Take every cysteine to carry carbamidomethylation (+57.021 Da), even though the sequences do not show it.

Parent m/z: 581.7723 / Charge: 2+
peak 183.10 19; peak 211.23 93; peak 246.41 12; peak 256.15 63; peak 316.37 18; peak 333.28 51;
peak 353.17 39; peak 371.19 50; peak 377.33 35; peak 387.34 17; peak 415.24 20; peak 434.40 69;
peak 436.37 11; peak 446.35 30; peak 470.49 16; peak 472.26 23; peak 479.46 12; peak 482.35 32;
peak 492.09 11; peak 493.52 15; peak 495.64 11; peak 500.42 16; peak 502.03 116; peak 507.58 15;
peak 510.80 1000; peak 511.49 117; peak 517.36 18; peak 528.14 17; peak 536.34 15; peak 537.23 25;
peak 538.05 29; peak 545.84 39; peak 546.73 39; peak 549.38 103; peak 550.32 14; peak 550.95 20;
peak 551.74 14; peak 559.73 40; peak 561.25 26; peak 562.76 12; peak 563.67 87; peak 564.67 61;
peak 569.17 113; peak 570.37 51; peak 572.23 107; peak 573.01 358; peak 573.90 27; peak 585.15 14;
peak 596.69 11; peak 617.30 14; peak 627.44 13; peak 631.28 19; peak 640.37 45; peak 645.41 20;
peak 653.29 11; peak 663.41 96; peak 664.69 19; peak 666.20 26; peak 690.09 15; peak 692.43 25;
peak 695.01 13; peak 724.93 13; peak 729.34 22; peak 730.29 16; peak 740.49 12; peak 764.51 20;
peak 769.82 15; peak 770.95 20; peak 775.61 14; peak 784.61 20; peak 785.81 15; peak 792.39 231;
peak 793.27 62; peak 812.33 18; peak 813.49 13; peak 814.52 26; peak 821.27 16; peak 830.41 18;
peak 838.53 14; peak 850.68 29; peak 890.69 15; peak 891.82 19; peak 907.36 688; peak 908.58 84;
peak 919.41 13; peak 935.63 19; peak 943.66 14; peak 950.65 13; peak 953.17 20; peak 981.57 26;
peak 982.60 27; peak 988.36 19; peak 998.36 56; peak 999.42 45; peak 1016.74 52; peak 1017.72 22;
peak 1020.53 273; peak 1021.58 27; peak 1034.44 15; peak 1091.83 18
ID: AALDENDTWK (almost certain)
Chemical formula: C50H75N13O19
Calculated monoisotopic mass: 1161.5302 Da
Error: -0.1 ppm
Explained intensity: 61%
Bonds covered: 7 of 9
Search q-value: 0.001
Termini: one end was not made by the enzyme
Residues whose order the peaks leave open: W9-K10
Labelled peaks: 510.80 y8++ | 907.36 y7 | 573.01 p-H2O++ | 1020.53 y8 | 792.39 y6 | 502.03 y8-H2O++ | 549.38 y4 | 663.41 y5 | 434.40 y3 | 256.15 b3 | 793.27 y6 isotope | 998.36 b9-H2O | 333.28 y2 | 371.19 b4 | 353.17 b4-H2O | 482.35 b5-H2O | 1021.58 y8 isotope | 472.26 a5 | 729.34 b7 | 550.32 y4 isotope

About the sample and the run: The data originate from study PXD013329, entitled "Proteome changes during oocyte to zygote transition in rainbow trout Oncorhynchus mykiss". Biological source: Oncorhynchus mykiss. The study measures proteome changes in rainbow trout eggs across the oocyte-to-zygote transition using label-free quantification. Eggs from six females were sampled unfertilized and at 50 min, 200 min and 15 h after fertilization. Sample details: material: egg; extract: 1% SDS lysate, in-gel trypsin digest. Proteins were cut into peptides with trypsin. MS instrument: LTQ Orbitrap Elite | fragmentation: CID. The fragment scans are low resolution (about ±0.5 m/z).